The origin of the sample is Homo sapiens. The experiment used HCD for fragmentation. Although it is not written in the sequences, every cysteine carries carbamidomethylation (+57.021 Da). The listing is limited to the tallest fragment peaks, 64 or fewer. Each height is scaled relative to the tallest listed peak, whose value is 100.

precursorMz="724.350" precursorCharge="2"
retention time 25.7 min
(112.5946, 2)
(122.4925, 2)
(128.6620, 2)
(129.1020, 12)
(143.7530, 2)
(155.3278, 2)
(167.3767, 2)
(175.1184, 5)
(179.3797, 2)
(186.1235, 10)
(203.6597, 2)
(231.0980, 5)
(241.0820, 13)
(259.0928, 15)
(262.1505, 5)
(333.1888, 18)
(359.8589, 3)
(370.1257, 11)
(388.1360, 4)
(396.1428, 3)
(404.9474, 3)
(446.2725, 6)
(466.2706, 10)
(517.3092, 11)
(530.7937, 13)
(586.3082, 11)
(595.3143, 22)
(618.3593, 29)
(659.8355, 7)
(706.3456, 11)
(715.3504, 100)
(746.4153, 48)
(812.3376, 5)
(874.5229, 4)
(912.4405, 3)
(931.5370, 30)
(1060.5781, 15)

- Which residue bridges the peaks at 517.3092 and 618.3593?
  The gap comes to 101.0501. The residue that fits is threonine (T), residue mass 101.0477.

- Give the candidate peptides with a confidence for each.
  EEEEGKQTALASR
Reliability: 0.90

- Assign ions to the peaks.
  175.1184	y1
186.1235	int. GK
231.0980	a2
241.0820	b2-H2O
259.0928	b2
262.1505	y2
333.1888	y3
370.1257	b3-H2O
388.1360	b3
446.2725	y4
466.2706	y9(2+)
517.3092	y5
530.7937	y10(2+)
586.3082	y11-H2O(2+)
595.3143	y11(2+)
618.3593	y6
659.8355	y12(2+)
715.3504	precursor-H2O(2+)
746.4153	y7
812.3376	b7-H2O
931.5370	y9
1060.5781	y10